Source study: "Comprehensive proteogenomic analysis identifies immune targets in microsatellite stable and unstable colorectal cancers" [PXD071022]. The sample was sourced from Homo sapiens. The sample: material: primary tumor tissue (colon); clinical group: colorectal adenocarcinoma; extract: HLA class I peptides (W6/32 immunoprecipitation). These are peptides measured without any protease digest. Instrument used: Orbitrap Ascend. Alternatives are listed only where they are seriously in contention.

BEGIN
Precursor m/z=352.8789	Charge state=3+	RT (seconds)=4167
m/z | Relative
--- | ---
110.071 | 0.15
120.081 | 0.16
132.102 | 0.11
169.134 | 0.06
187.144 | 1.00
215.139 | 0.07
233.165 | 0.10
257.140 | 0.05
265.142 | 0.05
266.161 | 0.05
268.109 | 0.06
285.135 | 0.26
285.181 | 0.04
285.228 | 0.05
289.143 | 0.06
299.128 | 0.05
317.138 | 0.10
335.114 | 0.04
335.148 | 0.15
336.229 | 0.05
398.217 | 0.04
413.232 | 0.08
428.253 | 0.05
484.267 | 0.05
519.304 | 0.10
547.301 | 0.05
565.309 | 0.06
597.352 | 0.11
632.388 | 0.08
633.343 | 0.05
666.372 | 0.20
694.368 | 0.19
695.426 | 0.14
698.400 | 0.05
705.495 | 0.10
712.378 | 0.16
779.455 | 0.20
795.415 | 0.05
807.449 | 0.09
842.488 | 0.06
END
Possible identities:
1. TLFHKALNL, probability 98%
Mods: none; Theoretical neutral mass: 1055.6128 Da; Mass error: +2.0 ppm; Bonds covered: 4 of 8; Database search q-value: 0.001; Source protein: Cystic fibrosis transmembrane conductance regulator (CFTR, P13569); Protein positions: 1076-1084; Precursor neutral mass: 1055.615 Da
Annotated peaks: 132.102: y1 | 695.426: y6 | 842.488: y7 | 215.139: b2 | 698.400: b6 | 187.144: a2 | 398.217: int LFH | 413.232: int FHK | 484.267: int FHKA | 110.071: immonium H | 120.081: immonium F